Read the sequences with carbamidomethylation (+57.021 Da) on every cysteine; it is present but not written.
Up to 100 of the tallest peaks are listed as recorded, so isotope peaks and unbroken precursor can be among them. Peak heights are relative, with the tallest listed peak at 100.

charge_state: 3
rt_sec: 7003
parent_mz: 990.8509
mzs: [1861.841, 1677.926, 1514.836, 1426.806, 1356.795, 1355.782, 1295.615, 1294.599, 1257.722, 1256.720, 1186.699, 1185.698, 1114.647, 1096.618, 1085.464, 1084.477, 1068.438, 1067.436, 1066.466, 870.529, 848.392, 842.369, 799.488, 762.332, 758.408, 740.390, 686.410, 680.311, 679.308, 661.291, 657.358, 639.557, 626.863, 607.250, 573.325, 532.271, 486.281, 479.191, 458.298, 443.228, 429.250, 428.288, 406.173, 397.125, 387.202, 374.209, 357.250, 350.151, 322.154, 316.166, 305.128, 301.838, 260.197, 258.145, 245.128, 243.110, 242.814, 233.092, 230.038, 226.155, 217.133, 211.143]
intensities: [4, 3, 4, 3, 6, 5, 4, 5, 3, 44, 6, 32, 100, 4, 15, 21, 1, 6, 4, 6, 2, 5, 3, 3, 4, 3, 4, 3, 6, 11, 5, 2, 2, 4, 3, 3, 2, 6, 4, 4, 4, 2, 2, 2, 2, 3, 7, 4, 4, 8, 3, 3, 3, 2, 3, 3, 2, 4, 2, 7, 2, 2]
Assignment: WYETVYNQPIYSAVAAPFALLDTPKL (99%)
Molecular formula: C143H208N30O39; Monoisotopic mass: 2969.5215 Da; Bond coverage: 18 of 25; Source protein: Uncharacterized protein (SMACR_02671, A0A8S9A356); Residues: 188-213; Organism: Sordaria macrospora; Precursor neutral mass: 2969.531 Da; Specificity: one end was not made by the enzyme; Residues the ladder does not order: W1-Y2, T4-V5, N7-Q8, P9-I10, Y11-S12, P17-F18, K25-L26
Fragment assignments:
260.197 y2
357.250 y3
458.298 y4
573.325 y5
686.410 y6
799.488 y7
870.529 y8
1114.647 y10
1185.698 y11
1256.720 y12
1355.782 y13
1426.806 y14
350.151 b2
479.191 b3
679.308 b5
842.369 b6
1084.477 b8
1294.599 b10
1096.618 y10-18
661.291 b5-18
1066.466 b8-18
1067.436 b8-17
322.154 a2
211.143 PI internal
217.133 PF-28 internal
226.155 PK internal
243.110 NQ internal
245.128 PF internal
258.145 SAV internal
316.166 APF internal
374.209 PIY internal
387.202 AAPF internal
406.173 YNQ internal
429.250 PFAL internal
657.358 PFALLD internal
680.311 b5 13C
1068.438 b8-17 13C
1186.699 y11 13C
1257.722 y12 13C
1356.795 y13 13C

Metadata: Source organism: Sordaria macrospora. Sample details: strain: R19027 (wild type); genotype: wild type; genome: PRJNA391581; material: mycelium; time: 7 days; medium: BMM liquid medium; method: trypsin digestion, pH 8. The protease here was trypsin.